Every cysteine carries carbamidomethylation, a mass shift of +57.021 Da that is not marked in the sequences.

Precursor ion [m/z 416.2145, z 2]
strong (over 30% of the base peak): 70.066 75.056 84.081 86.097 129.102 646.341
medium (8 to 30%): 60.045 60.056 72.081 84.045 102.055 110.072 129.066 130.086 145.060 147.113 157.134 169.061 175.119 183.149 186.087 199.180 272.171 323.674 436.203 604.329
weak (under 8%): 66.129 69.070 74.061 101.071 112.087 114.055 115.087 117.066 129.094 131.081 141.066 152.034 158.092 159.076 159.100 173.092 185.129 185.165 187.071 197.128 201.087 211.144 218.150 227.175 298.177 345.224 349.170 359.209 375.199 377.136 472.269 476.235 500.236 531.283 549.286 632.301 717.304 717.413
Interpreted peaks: {"60.045": "imm S", "70.066": "imm P", "84.045": "imm Q-17", "84.081": "imm K-17", "86.097": "imm L/I", "101.071": "imm Q", "129.102": "y1-18", "130.086": "y1-17", "147.113": "y1", "158.092": "a2", "169.061": "b2-17", "183.149": "int PL-28", "186.087": "b2", "211.144": "int PL", "298.177": "int PLS", "323.674": "y6(2+)", "349.170": "y3", "436.203": "y4", "500.236": "int PLSSD", "549.286": "y5", "646.341": "y6"}
Top hit: GQPLSSDK
Match confidence: almost certain
Not ruled out: none
Theoretical neutral mass: 830.4134 Da
Error: +1.3 ppm
Share of listed intensity explained: 56%
Order not fixed by the main ion series: G1-Q2, S6-D7

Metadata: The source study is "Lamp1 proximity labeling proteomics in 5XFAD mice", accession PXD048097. Sample species: Mus musculus. Digestion protease: trypsin. Acquisition details: instrument Q Exactive, fragmentation HCD.